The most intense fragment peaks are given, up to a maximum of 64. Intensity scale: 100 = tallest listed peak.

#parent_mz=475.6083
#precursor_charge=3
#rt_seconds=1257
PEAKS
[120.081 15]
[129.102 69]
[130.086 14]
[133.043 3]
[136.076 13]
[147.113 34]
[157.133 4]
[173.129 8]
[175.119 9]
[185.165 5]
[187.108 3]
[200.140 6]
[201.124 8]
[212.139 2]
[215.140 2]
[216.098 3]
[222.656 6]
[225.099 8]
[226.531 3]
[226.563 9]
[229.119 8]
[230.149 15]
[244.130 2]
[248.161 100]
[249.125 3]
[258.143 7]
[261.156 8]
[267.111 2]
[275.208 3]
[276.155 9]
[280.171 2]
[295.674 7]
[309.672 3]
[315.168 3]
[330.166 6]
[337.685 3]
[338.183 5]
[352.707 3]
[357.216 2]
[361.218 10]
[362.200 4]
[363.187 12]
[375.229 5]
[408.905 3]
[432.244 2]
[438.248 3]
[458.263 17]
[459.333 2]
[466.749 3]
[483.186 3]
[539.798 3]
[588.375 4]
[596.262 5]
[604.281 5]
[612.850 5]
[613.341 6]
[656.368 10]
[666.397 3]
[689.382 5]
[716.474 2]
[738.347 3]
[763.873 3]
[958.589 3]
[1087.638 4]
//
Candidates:
  ISHEELKELAKK - 99%
Formula: C63H109N17O20
Matched intensity: 34%
Cleavages seen: 10 of 11
Protein match: D-ribose pyranase (rbsD, H9U9W7)
Taxon: Fervidobacterium pennivorans
Neutral mass: 1423.803 Da
Peak identities:
- 129.10: y1-18
- 130.09: y1-17
- 147.11: y1
- 173.13: a2
- 201.12: b2
- 275.21: y2
- 338.18: b3
- 408.91: y10^3
- 459.33: y4
- 483.19: internal-SHEE
- 588.38: y5
- 596.26: b5
- 612.85: y10^2
- 656.37: y11^2
- 716.47: y6
- 958.59: y8
- 1087.64: y9

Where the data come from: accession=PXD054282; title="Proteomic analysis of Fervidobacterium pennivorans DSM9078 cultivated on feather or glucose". The sample was taken from Fervidobacterium pennivorans DSM 9078. Sample conditions: strain: DSM 9078; genome: CP003260. The peptides come from proteins digested with trypsin. The mass spectrometer was Orbitrap Exploris 480.